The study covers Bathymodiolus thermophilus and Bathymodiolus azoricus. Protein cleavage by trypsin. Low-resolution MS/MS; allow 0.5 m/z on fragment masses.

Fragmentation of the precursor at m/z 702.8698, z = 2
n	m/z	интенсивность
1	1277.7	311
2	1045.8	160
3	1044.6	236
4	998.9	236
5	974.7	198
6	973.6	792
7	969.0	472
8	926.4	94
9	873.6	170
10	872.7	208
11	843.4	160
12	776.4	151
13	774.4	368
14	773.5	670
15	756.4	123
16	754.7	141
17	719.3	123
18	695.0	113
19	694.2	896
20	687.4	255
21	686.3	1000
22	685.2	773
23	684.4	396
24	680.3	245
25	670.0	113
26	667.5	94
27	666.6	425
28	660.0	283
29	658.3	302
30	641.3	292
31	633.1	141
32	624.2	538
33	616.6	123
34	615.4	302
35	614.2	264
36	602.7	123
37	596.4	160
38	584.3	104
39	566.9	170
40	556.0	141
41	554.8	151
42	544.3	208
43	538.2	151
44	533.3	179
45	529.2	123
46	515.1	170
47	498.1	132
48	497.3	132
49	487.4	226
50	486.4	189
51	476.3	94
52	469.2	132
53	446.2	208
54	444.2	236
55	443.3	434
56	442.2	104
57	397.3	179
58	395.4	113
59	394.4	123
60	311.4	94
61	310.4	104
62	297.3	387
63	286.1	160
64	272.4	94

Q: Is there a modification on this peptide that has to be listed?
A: No, there is none to report.

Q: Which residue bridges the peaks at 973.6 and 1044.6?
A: Observed 71.0, residue mass 71.0, matched to alanine (A).

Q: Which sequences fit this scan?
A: SASDATVSAATPAKK (confident)

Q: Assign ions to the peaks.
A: 686.3 -> y7, 694.2 -> prec-H2O²⁺, 973.6 -> y10, 773.5 -> y8, 624.2 -> y13²⁺, 443.3 -> y4, 774.4 -> y8 13C, 615.4 -> y6, 614.2 -> b7-H2O, 687.4 -> y7 13C, 1044.6 -> y11, 487.4 -> y10²⁺, 544.3 -> y5, 872.7 -> y9, 974.7 -> y10 13C, 533.3 -> b6, 843.4 -> b10-H2O, 1045.8 -> y11 13C, 616.6 -> y6 13C, 719.3 -> b8